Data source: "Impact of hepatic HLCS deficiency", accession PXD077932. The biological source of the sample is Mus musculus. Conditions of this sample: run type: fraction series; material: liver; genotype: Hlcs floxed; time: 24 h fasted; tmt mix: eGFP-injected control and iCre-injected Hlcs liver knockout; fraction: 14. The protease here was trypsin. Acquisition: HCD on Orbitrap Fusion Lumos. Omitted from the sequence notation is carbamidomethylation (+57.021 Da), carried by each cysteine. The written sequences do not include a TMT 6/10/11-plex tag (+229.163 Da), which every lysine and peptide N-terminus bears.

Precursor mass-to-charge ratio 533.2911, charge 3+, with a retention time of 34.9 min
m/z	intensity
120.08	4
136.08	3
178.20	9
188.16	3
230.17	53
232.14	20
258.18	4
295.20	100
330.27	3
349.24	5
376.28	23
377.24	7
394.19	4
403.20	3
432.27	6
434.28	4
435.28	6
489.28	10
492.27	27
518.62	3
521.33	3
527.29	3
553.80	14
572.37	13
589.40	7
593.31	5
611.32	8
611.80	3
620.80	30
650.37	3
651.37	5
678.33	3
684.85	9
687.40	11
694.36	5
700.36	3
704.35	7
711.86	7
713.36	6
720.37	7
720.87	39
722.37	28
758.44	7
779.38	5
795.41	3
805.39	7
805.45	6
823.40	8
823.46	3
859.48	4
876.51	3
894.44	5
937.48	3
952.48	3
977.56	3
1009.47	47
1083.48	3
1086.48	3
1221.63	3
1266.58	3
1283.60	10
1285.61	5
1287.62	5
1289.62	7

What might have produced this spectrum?
FDETTADGRK
Chance of being right: 99%

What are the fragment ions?
y(3)++ at 295.20, cleaved tag at 230.17, b(7) at 1009.47, b(2) at 492.27, y(1) at 376.28, y(8)++ at 553.80, y(3)-NH3 at 572.37, y(4)-NH3 at 687.40, y(7)++ at 489.28, b(5) at 823.40, y(9)++ at 611.32, y(3) at 589.40, b(5)-H2O at 805.39, y(5)-NH3 at 758.44, b(1) at 377.24, b(4)-H2O at 704.35, a(3) at 593.31, a(1) at 349.24, b(6) at 894.44, immonium F at 120.08, y(2)-NH3++ at 258.18, y(6)-NH3 at 859.48, a(5) at 795.41, y(6) at 876.51, precursor-H2O+++ at 527.29, y(9) at 1221.63, b(9)++ at 611.80, y(7) at 977.56

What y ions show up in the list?
y1, y3, y6, y7, y8 and y9.